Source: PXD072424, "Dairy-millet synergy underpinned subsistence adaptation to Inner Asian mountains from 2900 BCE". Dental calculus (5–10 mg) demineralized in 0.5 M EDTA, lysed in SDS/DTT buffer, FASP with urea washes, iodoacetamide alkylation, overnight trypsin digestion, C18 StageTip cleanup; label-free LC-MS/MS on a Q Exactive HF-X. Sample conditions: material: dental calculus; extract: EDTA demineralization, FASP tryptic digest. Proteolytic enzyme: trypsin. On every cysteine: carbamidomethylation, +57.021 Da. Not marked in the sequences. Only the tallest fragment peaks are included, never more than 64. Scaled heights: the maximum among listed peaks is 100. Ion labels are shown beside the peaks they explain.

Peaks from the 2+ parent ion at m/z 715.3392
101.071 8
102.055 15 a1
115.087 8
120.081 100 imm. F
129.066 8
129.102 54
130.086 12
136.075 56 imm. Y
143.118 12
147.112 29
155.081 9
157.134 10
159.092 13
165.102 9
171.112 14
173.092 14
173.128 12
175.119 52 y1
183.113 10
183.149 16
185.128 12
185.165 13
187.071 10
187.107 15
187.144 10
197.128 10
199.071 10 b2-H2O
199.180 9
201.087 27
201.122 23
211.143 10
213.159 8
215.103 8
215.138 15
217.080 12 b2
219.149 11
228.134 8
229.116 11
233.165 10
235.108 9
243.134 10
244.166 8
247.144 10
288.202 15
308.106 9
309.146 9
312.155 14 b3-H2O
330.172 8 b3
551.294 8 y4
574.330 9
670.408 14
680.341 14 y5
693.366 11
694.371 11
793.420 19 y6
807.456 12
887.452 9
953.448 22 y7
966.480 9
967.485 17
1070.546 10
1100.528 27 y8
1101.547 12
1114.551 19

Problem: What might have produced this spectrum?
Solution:
1) ESIFCIQ[Deamidated]YNVR: 98%

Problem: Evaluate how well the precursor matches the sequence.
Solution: Since the calculated m/z is 715.3427, the error works out to -4.8 ppm.

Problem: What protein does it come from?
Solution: Myosin-1 (MYH1, P12882), residues 813 to 823.